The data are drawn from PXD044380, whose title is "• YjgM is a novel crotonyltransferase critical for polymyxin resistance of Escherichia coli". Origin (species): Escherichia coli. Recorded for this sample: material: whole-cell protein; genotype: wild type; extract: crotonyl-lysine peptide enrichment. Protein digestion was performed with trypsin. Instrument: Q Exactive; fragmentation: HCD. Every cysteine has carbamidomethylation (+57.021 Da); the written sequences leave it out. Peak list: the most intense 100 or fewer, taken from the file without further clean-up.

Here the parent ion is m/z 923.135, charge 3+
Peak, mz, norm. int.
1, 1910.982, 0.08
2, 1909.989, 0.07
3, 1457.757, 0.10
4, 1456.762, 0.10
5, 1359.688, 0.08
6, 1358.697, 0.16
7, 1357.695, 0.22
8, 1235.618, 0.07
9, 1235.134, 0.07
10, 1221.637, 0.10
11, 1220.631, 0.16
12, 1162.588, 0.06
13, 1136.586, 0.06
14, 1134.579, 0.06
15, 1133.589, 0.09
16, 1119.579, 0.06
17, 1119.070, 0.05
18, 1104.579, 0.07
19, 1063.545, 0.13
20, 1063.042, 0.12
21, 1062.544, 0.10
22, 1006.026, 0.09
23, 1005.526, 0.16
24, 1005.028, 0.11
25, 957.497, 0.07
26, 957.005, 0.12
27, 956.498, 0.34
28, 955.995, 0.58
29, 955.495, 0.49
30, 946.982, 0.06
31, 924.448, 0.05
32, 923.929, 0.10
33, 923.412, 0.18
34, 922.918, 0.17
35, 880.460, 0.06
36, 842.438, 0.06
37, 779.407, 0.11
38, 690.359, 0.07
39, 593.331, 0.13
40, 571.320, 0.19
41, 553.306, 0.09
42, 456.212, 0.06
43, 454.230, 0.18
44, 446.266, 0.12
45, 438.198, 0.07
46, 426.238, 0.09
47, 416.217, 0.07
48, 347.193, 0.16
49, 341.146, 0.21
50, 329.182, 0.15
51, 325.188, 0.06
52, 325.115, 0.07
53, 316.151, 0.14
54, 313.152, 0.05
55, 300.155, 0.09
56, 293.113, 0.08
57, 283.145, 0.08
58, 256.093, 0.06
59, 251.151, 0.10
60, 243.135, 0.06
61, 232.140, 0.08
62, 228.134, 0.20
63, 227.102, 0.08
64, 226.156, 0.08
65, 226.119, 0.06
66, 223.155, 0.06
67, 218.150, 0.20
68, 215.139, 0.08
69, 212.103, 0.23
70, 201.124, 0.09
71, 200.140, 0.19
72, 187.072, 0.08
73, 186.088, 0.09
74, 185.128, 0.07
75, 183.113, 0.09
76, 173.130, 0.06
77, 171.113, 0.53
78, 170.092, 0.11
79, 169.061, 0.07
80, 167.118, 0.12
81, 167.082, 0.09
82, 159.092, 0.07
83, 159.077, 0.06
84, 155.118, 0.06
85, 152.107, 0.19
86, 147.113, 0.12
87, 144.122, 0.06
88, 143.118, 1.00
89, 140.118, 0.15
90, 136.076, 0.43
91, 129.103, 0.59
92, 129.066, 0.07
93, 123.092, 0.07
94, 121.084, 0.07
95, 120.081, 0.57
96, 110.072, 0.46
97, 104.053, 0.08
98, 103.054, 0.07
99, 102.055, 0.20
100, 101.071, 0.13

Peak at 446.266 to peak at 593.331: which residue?
For a gap of 147.065, the match is phenylalanine (F), with residue mass 147.068.

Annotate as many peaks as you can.
a_2 = 143.118 | y_1-H2O = 129.103 | y_16 2+ M+1 = 955.995 | F immonium = 120.081 | b_2 = 171.113 | y_16 2+ = 955.495 | H immonium = 110.072 | y_16 2+ M+2 = 956.498 | y_11 = 1357.695 | internal PEN = 341.146 | y_2 = 218.150 | E immonium = 102.055 | internal NI = 228.134 | y_2-H2O = 200.140 | internal PENI = 454.230 | y_11 M+1 = 1358.697 | y_17 2+ M+1 = 1005.526 | y_3 = 347.193 | y_10 = 1220.631 | y_3-H2O = 329.182 | internal SLD = 316.151 | y_18 2+ M+2 = 1063.545 | y_5 = 593.331 | y_4 = 446.266 | y_1 = 147.113 | y_18 2+ M+1 = 1063.042 | y_16 2+ M+3 = 957.005 | y_17 2+ = 1005.028 | y_6 = 779.407 | y_12 M+1 = 1457.757 | y_18 2+ = 1062.544 | y_12 = 1456.762 | y_10 M+1 = 1221.637 | y_17 2+ M+2 = 1006.026 | y_9 = 1133.589 | b_3 = 300.155 | y_2-NH3 = 201.124 | internal PE = 227.102 | y_16 M+1 = 1910.982 | internal EG = 187.072 | internal IE-CO = 215.139 | internal PENIVH = 690.359 | W immonium = 159.092 | y_16 = 1909.989 | F immonium M+1 = 121.084 | internal EG-H2O = 169.061 | y_7 = 880.460 | y_14 2+ = 842.438 | a_2 M+1 = 144.122 | internal IE = 243.135 | internal EG-CO = 159.077 | y_20 2+ = 1162.588

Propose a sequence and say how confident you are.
{"GIEGSSLDVPENIVHSGK[+68.0262]TWFVEAK": "secure, 99%"}

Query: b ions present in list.
b2 and b3.

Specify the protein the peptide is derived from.
Nucleotide-binding protein YajQ (yajQ, P0A8E9), residues 73 to 97.

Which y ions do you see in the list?
y1, y2, y3, y4, y5, y6, y7, y9, y10, y11, y12, y14, y16, y17, y18 and y20.

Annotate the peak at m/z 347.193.
m/z: 347.193 | Ion: y_3 | Description: the last 3 residues (EAK), charge 1+